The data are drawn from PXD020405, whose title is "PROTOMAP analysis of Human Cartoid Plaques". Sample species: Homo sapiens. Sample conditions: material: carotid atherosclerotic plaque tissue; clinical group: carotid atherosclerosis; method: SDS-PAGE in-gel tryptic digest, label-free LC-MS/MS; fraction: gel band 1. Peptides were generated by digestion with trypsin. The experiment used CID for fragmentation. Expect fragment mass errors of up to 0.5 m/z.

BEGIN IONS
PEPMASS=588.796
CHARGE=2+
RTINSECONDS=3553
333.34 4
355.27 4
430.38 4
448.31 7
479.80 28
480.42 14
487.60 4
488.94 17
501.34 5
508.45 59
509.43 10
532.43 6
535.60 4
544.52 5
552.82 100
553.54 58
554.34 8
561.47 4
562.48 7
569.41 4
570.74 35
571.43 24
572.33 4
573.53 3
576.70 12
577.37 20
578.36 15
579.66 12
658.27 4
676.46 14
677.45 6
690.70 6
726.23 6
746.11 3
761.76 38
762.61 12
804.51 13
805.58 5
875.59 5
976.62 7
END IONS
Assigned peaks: [(333.34, "y3"), (448.31, "y4"), (577.37, "y5"), (676.46, "y6"), (804.51, "y7"), (875.59, "y8"), (976.62, "y9"), (488.94, "y9(2+)"), (532.43, "y10(2+)"), (501.34, "b5"), (430.38, "y4-H2O"), (479.80, "y9-H2O(2+)"), (355.27, "b4-H2O"), (579.66, "precursor-H2O(2+)"), (677.45, "y6 13C"), (805.58, "y7 13C")]
First choice: ISTAQVEDTGR
Assignment confidence: 99%
Mods: none; Elemental formula: C47H81N15O20; Calculated monoisotopic mass: 1175.5782 Da; Matched intensity: 26%; Bond coverage: 8 of 10; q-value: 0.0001; Protein match: Hemicentin-1 (HMCN1, Q96RW7); Location: 3586-3596; Order taken from the database: T9-R11